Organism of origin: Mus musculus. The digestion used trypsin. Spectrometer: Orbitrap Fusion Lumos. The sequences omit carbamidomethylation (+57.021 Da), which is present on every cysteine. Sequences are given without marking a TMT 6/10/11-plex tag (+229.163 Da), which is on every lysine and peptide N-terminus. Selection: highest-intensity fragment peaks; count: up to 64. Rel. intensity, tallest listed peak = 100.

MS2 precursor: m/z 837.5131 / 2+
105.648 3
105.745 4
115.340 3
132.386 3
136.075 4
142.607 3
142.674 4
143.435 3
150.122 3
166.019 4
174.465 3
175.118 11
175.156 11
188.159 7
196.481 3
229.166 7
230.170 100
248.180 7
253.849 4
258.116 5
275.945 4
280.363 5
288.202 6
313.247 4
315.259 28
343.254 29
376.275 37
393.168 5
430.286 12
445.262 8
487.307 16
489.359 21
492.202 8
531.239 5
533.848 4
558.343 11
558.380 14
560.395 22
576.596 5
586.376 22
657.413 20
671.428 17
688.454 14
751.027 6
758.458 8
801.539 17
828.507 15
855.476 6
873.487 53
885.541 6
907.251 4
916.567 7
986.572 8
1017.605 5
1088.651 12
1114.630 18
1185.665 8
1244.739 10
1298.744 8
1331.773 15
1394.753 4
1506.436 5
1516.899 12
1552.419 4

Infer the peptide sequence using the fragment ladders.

Given a precursor m/z of 837.5131 and a charge of 2+, the neutral mass equals 1673.012 Da.

y series read C-terminus first; origin at water plus a proton (19.018):
y1 376.275: +357.257 = K(+229.16)
y2 489.359: +113.084 = L/I
y3 560.395: +71.036 = A
y4 688.454: +128.059 = Q
y5 801.539: +113.085 = L/I
y6 916.567: +115.028 = D
y7 1017.605: +101.038 = T
y8 1088.651: +71.046 = A
y? 1244.739: +156.088 = tentatively R, or G + V, order unknown
y? 1331.773: +87.034 = S
MH+ minus the last y ion: 342.25 = L/I with the terminal +229.16

b fragments, read from the N-terminus, starting with one proton (1.007):
b1 343.254: +342.247 = L/I with the terminal +229.16
b2 430.286: +87.032 = S
b3 487.307: +57.021 = G
b4 586.376: +99.069 = V
b5 657.413: +71.037 = A
b6 758.458: +101.045 = T
b7 873.487: +115.029 = D
b8 986.572: +113.085 = L/I
b9 1114.630: +128.058 = Q
b10 1185.665: +71.035 = A
b11 1298.744: +113.079 = L/I
Last b ion to MH+ minus water: 357.26 = K(+229.16)

The sequence assigned to this spectrum is ISGVATDIQALK, and its computed mass is 1673.013 Da. The steps do not tell L from I, so the letters chosen there are not shown by the ladders.

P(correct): 99%
Ions assigned: y1 (376.275) | y2 (489.359) | y3 (560.395) | y4 (688.454) | y5 (801.539) | y6 (916.567) | y7 (1017.605) | y8 (1088.651) | y10 (1244.739) | y11 (1331.773) | b1 (343.254) | b2 (430.286) | b3 (487.307) | b4 (586.376) | b5 (657.413) | b6 (758.458) | b7 (873.487) | b8 (986.572) | b9 (1114.630) | b10 (1185.665) | b11 (1298.744) | y4-NH3 (671.428) | b7-H2O (855.476) | a1 (315.259) | a4 (558.380) | precursor-H2O 2+ (828.507) | intact tag (230.170)